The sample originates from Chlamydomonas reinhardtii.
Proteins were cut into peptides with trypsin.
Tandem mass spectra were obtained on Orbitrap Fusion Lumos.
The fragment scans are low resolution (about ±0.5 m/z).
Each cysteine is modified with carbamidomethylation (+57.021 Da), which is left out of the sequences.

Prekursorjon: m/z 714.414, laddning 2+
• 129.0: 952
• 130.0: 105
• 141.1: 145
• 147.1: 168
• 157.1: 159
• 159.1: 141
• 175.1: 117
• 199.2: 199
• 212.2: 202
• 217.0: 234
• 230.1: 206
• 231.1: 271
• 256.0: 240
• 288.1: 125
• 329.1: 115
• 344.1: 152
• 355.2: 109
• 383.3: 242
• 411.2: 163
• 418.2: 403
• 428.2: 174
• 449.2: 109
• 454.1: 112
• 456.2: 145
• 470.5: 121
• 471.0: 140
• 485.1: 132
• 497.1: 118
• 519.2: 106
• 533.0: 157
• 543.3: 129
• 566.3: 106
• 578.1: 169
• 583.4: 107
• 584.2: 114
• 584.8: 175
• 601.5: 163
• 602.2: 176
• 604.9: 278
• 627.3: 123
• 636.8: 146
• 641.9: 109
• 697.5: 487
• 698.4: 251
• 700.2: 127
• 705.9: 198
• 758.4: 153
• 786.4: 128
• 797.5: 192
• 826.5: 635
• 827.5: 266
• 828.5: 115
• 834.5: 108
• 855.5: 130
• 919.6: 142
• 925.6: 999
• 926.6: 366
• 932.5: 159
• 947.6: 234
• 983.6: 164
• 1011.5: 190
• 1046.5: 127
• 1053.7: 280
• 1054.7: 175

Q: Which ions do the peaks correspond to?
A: 147.1 y1 +K | 470.5 y4 +PLI | 697.5 y6 +AR | 826.5 y7 +E | 925.6 y8 +V | 1053.7 y9 +K | 578.1 y10²⁺ +T | 159.1 b2 +GT | 602.2 b6 | 129.0 y1-H2O | 355.2 y3-H2O | 141.1 b2-H2O | 256.0 b3-H2O | 584.2 b6-H2O | 698.4 y6 M+1 | 827.5 y7 M+1 | 926.6 y8 M+1 | 1054.7 y9 M+1

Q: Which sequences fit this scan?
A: GTDTKVEARPLIK
Certainty: high
Also possible: none

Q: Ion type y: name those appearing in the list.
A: y1, y4, y6, y7, y8, y9 and y10.

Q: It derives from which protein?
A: Small ribosomal subunit protein uS2c (rps2-1, O47027), residues 346 to 358; it is shared, with other genes numbering 1.

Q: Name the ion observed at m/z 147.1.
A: m/z 147.1 is assigned as y1, that is, the last residue (K), charge 1+.

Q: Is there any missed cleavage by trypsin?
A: The missed-cleavage count is 1, with no cut after K5.